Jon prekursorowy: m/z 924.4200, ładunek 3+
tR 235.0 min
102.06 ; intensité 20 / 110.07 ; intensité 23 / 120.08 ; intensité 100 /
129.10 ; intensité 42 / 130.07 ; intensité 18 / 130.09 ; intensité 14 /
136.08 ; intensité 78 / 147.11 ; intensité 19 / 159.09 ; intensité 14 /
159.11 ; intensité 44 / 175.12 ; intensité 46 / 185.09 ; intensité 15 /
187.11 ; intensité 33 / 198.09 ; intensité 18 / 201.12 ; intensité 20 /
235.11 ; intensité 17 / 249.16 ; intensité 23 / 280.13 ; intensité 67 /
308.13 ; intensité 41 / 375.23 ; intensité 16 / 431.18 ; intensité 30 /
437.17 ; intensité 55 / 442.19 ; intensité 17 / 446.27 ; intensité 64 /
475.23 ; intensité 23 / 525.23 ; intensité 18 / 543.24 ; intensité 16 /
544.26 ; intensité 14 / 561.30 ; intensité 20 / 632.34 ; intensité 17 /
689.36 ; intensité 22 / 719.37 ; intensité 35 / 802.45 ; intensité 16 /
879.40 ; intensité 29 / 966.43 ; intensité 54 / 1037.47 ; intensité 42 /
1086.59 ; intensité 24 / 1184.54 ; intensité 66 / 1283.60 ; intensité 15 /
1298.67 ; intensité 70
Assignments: {"y1 +R": 175.12, "y3 +SI": 375.23, "y4 +A": 446.27, "y5 +D": 561.30, "y6 +A": 632.34, "y7 +S": 719.37, "y8 +C[Carbamidomethyl]": 879.40, "y9 +S": 966.43, "y10 +A": 1037.47, "y11 +F": 1184.54, "y12 +V": 1283.60, "b2 +SV": 187.11, "b4 +ED": 431.18, "b5 +L": 544.26, "a2": 159.11, "internal SP": 185.09, "internal TV": 201.12, "immonium E": 102.06, "immonium F": 120.08, "immonium W": 159.09}
First choice: SVEDLQWSPTEN[Deamidated]TVFASC[Carbamidomethyl]SADASIR, probability 0.50; or SVEDLQ[Deamidated]WSPTENTVFASC[Carbamidomethyl]SADASIR, probability 0.40; or SVEDLQWSPTENTVFASC[Carbamidomethyl]SADASIR with an M+1 precursor, probability 0.05
Protein: Glutamate-rich WD repeat-containing protein 1 (GRWD1, Q9BQ67)
Position in protein: 263-287
Taxon: Homo sapiens
Measured neutral mass: 2770.238 Da

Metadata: The material is from Homo sapiens. Experimental condition: material: peripheral blood mononuclear cells; treatment: inflammatory stimulation; extract: nuclear proteins; method: Q Exactive LC-MS/MS. Protein digestion was performed with trypsin. The experiment used HCD for fragmentation.